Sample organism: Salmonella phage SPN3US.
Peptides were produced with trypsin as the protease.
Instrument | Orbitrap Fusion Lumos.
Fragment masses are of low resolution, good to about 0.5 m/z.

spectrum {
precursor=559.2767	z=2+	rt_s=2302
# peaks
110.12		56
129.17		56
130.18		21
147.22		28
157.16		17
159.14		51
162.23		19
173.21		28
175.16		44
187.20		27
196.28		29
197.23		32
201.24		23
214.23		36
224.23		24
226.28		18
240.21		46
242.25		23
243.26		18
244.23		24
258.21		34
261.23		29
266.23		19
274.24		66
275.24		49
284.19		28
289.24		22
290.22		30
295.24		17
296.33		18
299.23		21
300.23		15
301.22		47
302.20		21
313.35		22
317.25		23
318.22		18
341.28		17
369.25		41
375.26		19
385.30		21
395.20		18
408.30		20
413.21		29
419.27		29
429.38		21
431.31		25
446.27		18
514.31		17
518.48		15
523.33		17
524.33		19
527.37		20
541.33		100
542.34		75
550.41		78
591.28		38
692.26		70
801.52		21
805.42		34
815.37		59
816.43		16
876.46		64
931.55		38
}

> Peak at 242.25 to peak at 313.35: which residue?
A residue mass of 71.04, that of alanine (A), matches the observed gap of 71.10.

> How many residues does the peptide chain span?
10 residues.

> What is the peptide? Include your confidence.
1. QLALTGDEDR	99%

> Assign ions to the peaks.
| m/z | ion |
|---|---|
| 175.16 | y(1) |
| 290.22 | y(2) |
| 419.27 | y(3) |
| 591.28 | y(5) |
| 692.26 | y(6) |
| 805.42 | y(7) |
| 876.46 | y(8) |
| 242.25 | b(2) |
| 313.35 | b(3) |
| 527.37 | b(5) |
| 157.16 | y(1)-H2O |
| 224.23 | b(2)-H2O |
| 295.24 | b(3)-H2O |
| 408.30 | b(4)-H2O |
| 214.23 | a(2) |
| 296.33 | y(5)++ or b(3)-NH3 |
| 550.41 | precursor-H2O++ |